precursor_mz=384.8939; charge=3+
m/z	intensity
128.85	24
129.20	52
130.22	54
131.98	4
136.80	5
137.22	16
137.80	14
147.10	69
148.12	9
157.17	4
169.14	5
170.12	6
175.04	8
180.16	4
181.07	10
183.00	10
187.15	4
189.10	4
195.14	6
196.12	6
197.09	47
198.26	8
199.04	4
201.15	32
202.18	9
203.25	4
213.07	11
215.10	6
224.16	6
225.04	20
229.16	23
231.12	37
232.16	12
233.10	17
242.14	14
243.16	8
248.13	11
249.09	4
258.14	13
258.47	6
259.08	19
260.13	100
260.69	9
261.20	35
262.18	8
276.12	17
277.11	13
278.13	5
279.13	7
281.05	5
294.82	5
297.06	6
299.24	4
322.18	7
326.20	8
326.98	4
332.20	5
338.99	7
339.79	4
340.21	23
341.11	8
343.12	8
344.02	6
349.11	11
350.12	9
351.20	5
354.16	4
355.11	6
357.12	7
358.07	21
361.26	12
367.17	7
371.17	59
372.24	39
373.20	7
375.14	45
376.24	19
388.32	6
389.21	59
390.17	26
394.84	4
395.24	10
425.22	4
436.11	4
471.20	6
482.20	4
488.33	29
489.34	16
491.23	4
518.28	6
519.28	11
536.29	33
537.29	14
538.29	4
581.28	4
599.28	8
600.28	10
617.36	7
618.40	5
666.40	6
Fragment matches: y1 at 147.10, y2-H2O at 242.14, a2 at 248.13, b2-H2O at 258.14, b2-NH3 at 259.08, y2 at 260.13, b2 at 276.12, a3 at 361.26, b3-H2O at 371.17, y3 at 375.14, b3 at 389.21, y4 at 488.33, b4 at 536.29, b4 isotope at 537.29, y5 at 617.36
Putative peptide: KFIFEIDLK
Conf.: 99%
Chemical formula: C57H89N11O14 | Calculated monoisotopic mass: 1151.6590 Da | Error: +0.7 ppm | Matched intensity: 34% | Backbone bonds with an ion: 7 of 8 | From protein: Hemolysin-type calcium-binding region (Tery_3467, Q10YW6) | Observed mass: 1151.660 Da | Stretches of unproven order: K1-F2

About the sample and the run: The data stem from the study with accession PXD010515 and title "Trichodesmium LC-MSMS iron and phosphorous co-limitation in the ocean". The sample was obtained from Trichodesmium erythraeum IMS101. Recorded for this sample: strain: IMS101. The digestion used trypsin. MS instrument: Orbitrap Fusion. Fragment m/z values are accurate only to about 0.5.